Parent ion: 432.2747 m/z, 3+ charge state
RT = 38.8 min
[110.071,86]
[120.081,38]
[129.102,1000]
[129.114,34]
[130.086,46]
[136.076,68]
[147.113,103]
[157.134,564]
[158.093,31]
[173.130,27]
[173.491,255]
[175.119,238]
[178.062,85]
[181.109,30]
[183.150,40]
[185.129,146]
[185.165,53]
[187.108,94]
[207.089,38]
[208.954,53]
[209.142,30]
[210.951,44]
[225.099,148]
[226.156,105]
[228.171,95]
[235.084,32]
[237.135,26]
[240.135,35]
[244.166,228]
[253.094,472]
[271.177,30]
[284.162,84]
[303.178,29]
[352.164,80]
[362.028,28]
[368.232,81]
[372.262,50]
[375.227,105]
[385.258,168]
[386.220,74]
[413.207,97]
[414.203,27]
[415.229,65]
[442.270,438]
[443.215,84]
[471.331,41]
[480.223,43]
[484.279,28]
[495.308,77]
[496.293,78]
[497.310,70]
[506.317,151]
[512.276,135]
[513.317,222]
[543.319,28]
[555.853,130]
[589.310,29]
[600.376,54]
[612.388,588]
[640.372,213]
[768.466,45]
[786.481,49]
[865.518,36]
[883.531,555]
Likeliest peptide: ALVKPK[Carboxymethyl]EVKPK
Assignment confidence: 75%
Observed mass: 1293.802 Da
Peak annotations: 129.102: y1-H2O; 612.388: y10 2+; 157.134: a2; 883.531: y7; 442.270: y7 2+; 244.166: y2; 640.372: internal PK[Carboxymethyl]EVK; 506.317: y8 2+; 185.129: b2; 512.276: internal PK[Carboxymethyl]EV; 555.853: y9 2+; 226.156: y2-H2O; 147.113: y1; 413.207: internal PK[Carboxymethyl]E; 497.310: y8-H2O 2+; 600.376: y5; 372.262: y3; 786.481: y6; 130.086: y1-NH3; 768.466: y6-H2O; 471.331: y4; 865.518: y7-H2O; 543.319: internal K[Carboxymethyl]EVK

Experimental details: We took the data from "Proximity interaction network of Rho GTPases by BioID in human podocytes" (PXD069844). Species: Homo sapiens. Conditions of this sample: material: immortalized podocytes, streptavidin pulldown; treatment: BioID bait Rac1; genotype: wild type. The peptides result from digestion with trypsin. Acquisition was done on Orbitrap Fusion.